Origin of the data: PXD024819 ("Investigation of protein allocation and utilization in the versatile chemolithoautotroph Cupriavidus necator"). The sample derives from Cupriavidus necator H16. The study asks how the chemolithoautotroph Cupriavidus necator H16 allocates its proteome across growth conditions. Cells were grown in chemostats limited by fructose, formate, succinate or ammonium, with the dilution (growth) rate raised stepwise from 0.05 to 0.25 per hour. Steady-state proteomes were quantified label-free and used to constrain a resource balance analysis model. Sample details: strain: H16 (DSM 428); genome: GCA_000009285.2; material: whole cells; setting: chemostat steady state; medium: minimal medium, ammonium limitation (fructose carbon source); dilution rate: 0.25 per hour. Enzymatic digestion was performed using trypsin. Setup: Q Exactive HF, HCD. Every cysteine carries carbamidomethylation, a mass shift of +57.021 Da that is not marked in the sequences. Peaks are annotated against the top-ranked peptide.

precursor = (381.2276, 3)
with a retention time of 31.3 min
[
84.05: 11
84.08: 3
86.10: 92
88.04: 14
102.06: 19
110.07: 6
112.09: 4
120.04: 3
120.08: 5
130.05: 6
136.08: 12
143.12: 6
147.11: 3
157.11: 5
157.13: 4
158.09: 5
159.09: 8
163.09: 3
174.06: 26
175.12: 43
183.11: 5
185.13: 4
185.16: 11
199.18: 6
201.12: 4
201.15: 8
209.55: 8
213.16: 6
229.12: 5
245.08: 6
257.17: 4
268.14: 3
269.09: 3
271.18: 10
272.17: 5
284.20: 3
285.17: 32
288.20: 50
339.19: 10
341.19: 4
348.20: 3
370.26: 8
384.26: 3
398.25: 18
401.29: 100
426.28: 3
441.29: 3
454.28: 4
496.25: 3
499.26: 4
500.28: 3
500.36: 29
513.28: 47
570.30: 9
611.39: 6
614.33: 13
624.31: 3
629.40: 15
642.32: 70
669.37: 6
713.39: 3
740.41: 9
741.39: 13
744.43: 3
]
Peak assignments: y1 +R at 175.12, y2 +L at 288.20, y3 +I at 401.29, y3²⁺ at 201.15, y4 +V at 500.36, y5 +E at 629.40, y6 +D at 744.43, b2 +RQ at 285.17, b3 +L at 398.25, b4 +D at 513.28, b5 +E at 642.32, b6 +V at 741.39, y1-H2O at 157.11, y1-NH3 at 158.09, y2-NH3 at 271.18, y3-NH3 at 384.26, y5-H2O at 611.39, b2-NH3 at 268.14, b4-NH3 at 496.25, b5-H2O at 624.31, a2 at 257.17, a3 at 370.26, a5 at 614.33, a6 at 713.39, int. VI-CO at 185.16, int. LD-CO at 201.12, int. VI at 213.16, int. LD at 229.12, int. DE at 245.08, imm(E-H2O) at 84.05, imm(L/I) at 86.10, imm(D) at 88.04, imm(E) at 102.06, imm(R-NH3) at 112.09
Best candidate: RQLDEVILR
Probability correct: 99%
Mods: none | Chemical formula: C49H88N16O15 | Monoisotopic mass: 1140.6615 Da | Mass error: -0.5 ppm | Explained intensity: 79% | Bond coverage: 7 of 8 | Protein: Glutamate synthase [NADPH] large chain (gltB1, Q0K672) | Protein positions: 1532-1540 | Neutral mass: 1140.661 Da | Residues the ladder does not order: R1-Q2